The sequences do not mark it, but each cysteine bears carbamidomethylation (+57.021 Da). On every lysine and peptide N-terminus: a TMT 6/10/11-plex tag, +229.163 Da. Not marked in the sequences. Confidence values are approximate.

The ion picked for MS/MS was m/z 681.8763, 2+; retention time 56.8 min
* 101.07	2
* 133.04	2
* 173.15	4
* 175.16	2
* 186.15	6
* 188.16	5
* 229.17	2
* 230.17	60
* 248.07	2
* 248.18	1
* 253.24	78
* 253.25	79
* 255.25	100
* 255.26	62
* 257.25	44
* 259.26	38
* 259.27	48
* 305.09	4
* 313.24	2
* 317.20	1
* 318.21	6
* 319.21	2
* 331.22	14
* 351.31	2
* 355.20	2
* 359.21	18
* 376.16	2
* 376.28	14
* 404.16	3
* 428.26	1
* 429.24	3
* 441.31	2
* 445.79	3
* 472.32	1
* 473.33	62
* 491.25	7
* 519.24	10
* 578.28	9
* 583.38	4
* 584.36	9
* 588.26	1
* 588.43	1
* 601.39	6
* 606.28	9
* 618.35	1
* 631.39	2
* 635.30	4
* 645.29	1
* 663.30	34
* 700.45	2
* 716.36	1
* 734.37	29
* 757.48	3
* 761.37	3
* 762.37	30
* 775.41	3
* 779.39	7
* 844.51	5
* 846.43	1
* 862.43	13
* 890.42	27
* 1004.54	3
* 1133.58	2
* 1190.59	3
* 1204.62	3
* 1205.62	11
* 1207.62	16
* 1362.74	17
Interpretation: ECSGVQPK
How sure: 99%
Mods: only the fixed ones
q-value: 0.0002
Neutral mass: 1361.738 Da
Residues whose order the peaks leave open: none
Identified fragments:
m/z 101.07: immonium Q
m/z 133.04: immonium C(cam)
m/z 230.17: intact tag
m/z 305.09: internal CSG
m/z 331.22: a1
m/z 359.21: b1
m/z 376.28: y1
m/z 404.16: internal CSGV
m/z 473.33: y2
m/z 491.25: a2
m/z 519.24: b2
m/z 578.28: a3
m/z 583.38: y3-18
m/z 584.36: y3-17
m/z 588.26: b3-18
m/z 601.39: y3
m/z 606.28: b3
m/z 635.30: a4
m/z 645.29: b4-18
m/z 663.30: b4
m/z 700.45: y4
m/z 734.37: a5
m/z 757.48: y5
m/z 762.37: b5
m/z 844.51: y6
m/z 862.43: a6
m/z 890.42: b6
m/z 1004.54: y7
m/z 1362.74: precursor

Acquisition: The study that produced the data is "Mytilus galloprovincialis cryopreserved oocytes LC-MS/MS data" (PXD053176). This sample is of Mytilus galloprovincialis origin. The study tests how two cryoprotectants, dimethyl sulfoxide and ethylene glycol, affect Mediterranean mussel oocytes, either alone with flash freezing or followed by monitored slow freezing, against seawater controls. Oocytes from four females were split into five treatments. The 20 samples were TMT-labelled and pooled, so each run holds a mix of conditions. Sample conditions: material: oocytes; multiplexed conditions: seawater control, DMSO 1.5 M, ethylene glycol 1.5 M, each cryoprotectant with flash freezing or monitored slow freezing; fraction: 3. Digestion of the proteins employed trypsin. Spectra were acquired on LTQ Orbitrap Elite.